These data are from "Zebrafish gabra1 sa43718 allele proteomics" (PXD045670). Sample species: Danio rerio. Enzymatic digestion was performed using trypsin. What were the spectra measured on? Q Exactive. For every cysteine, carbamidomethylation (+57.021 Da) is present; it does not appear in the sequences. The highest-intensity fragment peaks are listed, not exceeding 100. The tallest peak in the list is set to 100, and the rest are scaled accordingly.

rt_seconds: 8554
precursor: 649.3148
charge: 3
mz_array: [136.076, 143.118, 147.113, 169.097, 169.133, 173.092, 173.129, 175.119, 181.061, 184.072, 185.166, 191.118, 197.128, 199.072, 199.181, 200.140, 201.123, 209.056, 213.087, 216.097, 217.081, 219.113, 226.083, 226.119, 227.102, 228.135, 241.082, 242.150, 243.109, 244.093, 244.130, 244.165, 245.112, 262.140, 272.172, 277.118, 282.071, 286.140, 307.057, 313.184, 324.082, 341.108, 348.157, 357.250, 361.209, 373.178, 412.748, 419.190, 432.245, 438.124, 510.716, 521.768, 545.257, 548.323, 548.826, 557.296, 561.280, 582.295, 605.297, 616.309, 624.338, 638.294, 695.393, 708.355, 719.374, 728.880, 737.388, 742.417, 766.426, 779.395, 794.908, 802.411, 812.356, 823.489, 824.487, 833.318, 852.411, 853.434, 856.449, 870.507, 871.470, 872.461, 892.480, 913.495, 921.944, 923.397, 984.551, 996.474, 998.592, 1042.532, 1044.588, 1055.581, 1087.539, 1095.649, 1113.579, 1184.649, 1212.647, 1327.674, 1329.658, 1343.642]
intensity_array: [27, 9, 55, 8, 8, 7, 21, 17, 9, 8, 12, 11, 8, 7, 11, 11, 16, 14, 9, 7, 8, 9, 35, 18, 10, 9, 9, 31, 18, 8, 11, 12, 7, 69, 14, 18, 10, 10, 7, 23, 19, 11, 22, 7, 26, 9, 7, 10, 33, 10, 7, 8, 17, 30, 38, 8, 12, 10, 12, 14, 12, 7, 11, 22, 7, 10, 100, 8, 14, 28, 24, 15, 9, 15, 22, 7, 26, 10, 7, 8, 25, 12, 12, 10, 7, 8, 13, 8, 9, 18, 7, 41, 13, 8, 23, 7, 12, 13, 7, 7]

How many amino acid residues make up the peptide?
Residues: 17.

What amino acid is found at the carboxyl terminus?
K (lysine).

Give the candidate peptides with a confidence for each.
1) NQDDPERAQLAFEAVDK (prob. 0.99)

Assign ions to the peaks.
147.113: y1
226.083: b2-NH3
243.109: b2
244.130: y2-H2O
245.112: y2-NH3
262.140: y2
286.140: int. AVD
313.184: int. AQL
341.108: b3-NH3
348.157: int. AFE
361.209: y3
419.190: int. AFEA
432.245: y4
561.280: y5
582.295: int. PERAQ
624.338: y11++
708.355: y6
728.880: y13-NH3++
737.388: y13++
779.395: y7
794.908: y14++
852.411: y15++
892.480: y8

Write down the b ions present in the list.
b2.

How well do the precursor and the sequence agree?
The m/z should be 649.3132 in theory, so the error is +2.5 ppm.

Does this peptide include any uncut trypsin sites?
Total missed: 1 (after R7).

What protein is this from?
DnaJ homolog subfamily C member 8 (dnajc8, Q1ED27), residues 80 to 96.